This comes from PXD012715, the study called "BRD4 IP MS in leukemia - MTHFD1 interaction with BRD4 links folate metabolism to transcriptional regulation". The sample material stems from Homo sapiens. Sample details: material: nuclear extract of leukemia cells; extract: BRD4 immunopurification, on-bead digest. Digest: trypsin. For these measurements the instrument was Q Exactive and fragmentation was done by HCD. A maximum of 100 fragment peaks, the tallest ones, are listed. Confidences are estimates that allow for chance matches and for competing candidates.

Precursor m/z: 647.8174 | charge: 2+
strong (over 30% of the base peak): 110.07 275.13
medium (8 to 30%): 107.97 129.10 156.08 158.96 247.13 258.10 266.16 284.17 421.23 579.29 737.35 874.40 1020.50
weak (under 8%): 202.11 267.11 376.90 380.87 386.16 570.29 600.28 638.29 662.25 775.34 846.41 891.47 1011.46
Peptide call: HHEEEIVHHK
Confidence: very high
Monoisotopic mass: 1293.6214 Da | Error: -0.9 ppm | Matched intensity: 76% | Source protein: ATPase inhibitor, mitochondrial (ATP5IF1, Q9UII2) | Location: 73-82 | Organism: Homo sapiens | Measured neutral mass: 1293.620 Da | Order taken from the database: H9-K10
Identified fragments:
110.07,imm(H)
129.10,y1-H2O
247.13,a2
266.16,y2-H2O
267.11,HE internal
275.13,b2
284.17,y2
386.16,b3-H2O
421.23,y3
570.29,y9-H2O^2
579.29,y9^2
662.25,b5
775.34,b6
846.41,a7
874.40,b7
891.47,y7
1011.46,b8
1020.50,y8